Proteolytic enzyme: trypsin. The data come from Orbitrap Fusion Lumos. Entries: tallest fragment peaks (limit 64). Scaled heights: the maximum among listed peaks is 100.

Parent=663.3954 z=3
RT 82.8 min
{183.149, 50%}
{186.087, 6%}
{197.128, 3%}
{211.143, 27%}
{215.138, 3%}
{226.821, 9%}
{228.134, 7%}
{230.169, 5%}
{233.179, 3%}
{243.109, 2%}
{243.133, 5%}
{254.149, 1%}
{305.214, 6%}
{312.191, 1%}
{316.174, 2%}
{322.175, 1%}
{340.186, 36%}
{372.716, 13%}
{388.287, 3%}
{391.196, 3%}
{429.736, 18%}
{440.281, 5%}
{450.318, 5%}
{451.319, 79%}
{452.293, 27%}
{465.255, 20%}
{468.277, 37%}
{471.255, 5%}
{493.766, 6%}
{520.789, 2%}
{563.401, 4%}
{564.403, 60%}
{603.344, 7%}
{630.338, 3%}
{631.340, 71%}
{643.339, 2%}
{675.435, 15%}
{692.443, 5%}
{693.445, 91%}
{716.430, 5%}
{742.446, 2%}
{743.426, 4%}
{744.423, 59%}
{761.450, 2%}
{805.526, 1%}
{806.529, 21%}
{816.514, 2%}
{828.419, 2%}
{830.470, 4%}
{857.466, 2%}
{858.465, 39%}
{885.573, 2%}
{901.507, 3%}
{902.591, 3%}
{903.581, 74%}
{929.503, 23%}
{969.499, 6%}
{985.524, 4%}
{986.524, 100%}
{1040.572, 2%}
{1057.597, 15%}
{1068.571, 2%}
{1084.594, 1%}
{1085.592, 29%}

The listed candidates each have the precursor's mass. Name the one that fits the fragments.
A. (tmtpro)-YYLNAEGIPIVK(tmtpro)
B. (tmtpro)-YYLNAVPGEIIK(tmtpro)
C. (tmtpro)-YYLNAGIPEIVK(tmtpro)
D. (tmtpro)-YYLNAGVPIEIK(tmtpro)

Option D, (tmtpro)-YYLNAGVPIEIK(tmtpro). Matches (b and y ions) = 6 for A, 8 for B, 7 for C and 13 for D.

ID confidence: 0.99
What each peak is: b6 at 986.524; y3 at 693.445; y1 at 451.319; y5 at 903.581; b2 at 631.340; y2 at 564.403; b3 at 744.423; int(PI-CO) at 183.149; b4 at 858.465; b1 at 468.277; int(PIE) at 340.186; b7 at 1085.592; y5++ at 452.293; int(PI) at 211.143; b5 at 929.503; y4 at 806.529; y3-H2O at 675.435; a7 at 1057.597; a2 at 603.344; int(LN) at 228.134; b6-NH3 at 969.499; cleaved tag at 305.214; int(NA) at 186.087; a1 at 440.281; int(IE) at 243.133; a3 at 716.430; a4 at 830.470; int(IE-CO) at 215.138; a5 at 901.507; int(YLN) at 391.196; int(VP) at 197.128; b7-NH3 at 1068.571; y5-H2O at 885.573; int(NAG) at 243.109; int(PIE-H2O) at 322.175; int(GVP) at 254.149